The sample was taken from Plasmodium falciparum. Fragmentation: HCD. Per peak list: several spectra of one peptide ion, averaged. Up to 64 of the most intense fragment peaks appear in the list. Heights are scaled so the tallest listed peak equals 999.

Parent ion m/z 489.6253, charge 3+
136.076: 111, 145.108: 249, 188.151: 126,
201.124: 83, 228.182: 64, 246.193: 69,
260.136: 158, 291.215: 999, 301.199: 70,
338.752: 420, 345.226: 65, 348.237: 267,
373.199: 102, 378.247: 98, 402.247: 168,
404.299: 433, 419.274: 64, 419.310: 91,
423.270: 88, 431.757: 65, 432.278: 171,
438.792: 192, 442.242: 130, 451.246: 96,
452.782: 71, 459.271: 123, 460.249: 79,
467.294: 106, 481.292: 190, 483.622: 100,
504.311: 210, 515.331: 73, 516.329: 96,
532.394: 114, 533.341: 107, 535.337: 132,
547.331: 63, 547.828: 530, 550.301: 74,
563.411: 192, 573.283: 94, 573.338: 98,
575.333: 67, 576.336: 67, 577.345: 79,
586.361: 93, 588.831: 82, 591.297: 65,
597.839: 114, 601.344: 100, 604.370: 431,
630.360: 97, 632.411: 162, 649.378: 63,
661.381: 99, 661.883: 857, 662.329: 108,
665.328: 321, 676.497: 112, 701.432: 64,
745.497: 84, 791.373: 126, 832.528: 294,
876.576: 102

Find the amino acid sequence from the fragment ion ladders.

The precursor at m/z 489.6253 with charge 3+ has a neutral mass of 1465.854 Da.

With water plus a proton (19.018) as the starting point, the y ladder from the C-terminus reads:
y1 291.215: +272.197 = K(+144.10)
y2 563.411: +272.196 = K(+144.10)
y3 676.497: +113.086 = L/I
y5 876.576: +200.079 = a gap, perhaps A + E, or C + P
From the final y ion to the whole peptide (MH+): 590.29 = a gap that this step does not resolve

For the b series, read from the N-terminus and start from a proton (1.007):
b1 260.136: +259.129 = D with the terminal +144.10
b3 460.249: +200.113 = a gap, perhaps L/I + S, or T + V
b4 591.297: +131.048 = M
b5 662.329: +71.032 = A
b6 791.373: +129.044 = E
MH+ - H2O - last b ion: 657.48 = a gap that this step does not resolve

So far the sequence reads [iTRAQ4plex]-D[gap 200.113]MAELK[iTRAQ4plex]K[iTRAQ4plex], with masses in place of the unread parts. L is written for L/I.

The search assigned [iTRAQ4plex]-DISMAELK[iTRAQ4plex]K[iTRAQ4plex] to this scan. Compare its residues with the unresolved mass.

200.113 = IS (calculated 200.116)
Total: 1465.854 Da calculated, 1465.854 Da from the precursor.

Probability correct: 0.99
Peak identities: 145.108 whole tag; 201.124 int. IS; 260.136 b1+; 291.215 y1+; 338.752 y3++; 345.226 a2+; 438.792 y5++; 442.242 b3-H2O+; 460.249 b3+; 483.622 prec-H2O+++; 504.311 y6++; 515.331 int. ELK[iTRAQ4plex]; 547.828 y7++; 563.411 y2+; 573.283 b4-H2O+; 586.361 int. AELK[iTRAQ4plex]; 588.831 b8++; 591.297 b4+; 604.370 y8++; 662.329 b5+; 676.497 y3+; 791.373 b6+; 876.576 y5+